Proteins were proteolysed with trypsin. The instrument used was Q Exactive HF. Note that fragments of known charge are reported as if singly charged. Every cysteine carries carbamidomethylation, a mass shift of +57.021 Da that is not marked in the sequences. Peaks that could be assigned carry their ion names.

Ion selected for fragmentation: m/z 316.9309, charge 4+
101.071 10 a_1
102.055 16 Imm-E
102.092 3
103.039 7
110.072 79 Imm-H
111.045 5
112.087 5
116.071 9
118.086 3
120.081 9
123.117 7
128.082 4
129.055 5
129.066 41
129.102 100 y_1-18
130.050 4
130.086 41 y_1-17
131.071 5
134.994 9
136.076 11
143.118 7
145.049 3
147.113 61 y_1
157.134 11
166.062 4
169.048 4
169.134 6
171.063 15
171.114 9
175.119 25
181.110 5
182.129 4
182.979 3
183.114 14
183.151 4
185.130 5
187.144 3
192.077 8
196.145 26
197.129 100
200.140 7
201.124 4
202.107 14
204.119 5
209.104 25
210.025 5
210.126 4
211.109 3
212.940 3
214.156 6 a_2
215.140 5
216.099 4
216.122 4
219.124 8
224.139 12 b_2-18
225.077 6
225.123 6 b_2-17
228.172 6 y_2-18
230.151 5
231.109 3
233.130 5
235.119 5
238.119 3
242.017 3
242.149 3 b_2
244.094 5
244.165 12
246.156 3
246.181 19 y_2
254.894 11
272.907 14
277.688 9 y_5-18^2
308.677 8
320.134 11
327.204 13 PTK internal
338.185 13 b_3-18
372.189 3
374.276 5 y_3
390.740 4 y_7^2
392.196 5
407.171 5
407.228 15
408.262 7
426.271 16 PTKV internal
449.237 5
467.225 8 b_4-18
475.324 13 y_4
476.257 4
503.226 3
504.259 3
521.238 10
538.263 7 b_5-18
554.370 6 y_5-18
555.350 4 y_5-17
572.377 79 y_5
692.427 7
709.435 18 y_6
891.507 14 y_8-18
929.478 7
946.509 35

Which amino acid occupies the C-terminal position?
The residue is lysine (K).

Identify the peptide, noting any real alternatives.
QINEAHPTKVK [0.99]